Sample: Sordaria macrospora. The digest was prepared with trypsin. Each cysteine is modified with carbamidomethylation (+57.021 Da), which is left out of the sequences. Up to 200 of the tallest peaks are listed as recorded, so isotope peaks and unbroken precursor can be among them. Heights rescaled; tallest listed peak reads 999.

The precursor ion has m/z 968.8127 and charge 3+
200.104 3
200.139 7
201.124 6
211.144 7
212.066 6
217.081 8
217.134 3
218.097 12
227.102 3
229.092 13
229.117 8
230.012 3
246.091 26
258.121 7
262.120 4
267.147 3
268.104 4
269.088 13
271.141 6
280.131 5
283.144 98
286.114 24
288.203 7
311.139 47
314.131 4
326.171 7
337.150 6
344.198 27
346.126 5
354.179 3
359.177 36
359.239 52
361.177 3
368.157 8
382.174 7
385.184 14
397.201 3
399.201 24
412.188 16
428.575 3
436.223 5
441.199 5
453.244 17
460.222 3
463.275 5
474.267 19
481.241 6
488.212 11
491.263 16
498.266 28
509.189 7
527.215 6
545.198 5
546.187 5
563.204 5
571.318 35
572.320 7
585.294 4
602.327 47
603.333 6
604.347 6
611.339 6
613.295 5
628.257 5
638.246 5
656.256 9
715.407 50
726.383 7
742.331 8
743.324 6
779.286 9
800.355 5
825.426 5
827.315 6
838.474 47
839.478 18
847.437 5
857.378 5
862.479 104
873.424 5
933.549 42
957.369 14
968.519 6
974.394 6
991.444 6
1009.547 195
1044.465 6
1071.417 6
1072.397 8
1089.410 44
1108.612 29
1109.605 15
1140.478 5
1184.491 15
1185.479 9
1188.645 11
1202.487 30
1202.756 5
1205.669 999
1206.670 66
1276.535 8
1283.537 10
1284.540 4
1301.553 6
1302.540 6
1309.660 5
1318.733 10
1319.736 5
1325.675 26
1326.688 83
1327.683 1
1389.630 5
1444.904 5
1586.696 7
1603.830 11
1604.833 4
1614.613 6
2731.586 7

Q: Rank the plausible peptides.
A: FYTDEGNFDIVGNNIPVFFIQDAIR (prob. 0.99)

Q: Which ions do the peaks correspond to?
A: 201.12: DI-CO internal | 211.14: IP internal | 217.08: TD internal | 229.09: NN internal | 229.12: DI internal | 262.12: NF internal | 271.14: VGN internal | 283.14: a2 | 286.11: GNN internal | 288.20: y2 | 311.14: b2 | 344.20: PVF internal | 346.13: TDE internal | 359.24: y3 | 385.18: VGNN internal | 399.20: GNNI internal | 412.19: b3 | 474.27: y4 | 491.26: PVFF internal | 509.19: YTDE internal | 527.22: b4 | 585.29: y5-NH3 | 602.33: y5 | 603.33: y5 isotope | 604.35: PVFFI internal | 628.26: a5 | 638.25: b5-H2O | 656.26: b5 | 715.41: y6 | 827.32: b7 | 862.48: y7 | 957.37: b8-NH3 | 974.39: b8 | 1009.55: y8 | 1071.42: b9-H2O | 1072.40: b9-NH3 | 1089.41: b9 | 1108.61: y9 | 1184.49: b10-H2O | 1185.48: b10-NH3 | 1188.65: y10-NH3 | 1202.49: b10 | 1205.67: y10 | 1206.67: y10 isotope | 1283.54: b11-H2O | 1284.54: b11-H2O isotope | 1301.55: b11 | 1318.73: y11 | 1319.74: y11 isotope | 1586.70: b14

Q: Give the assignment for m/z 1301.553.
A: The peak at m/z 1301.553 is assigned to b11, which represents the first 11 residues (FYTDEGNFDIV), charge 1+.

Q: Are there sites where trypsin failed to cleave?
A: It has none.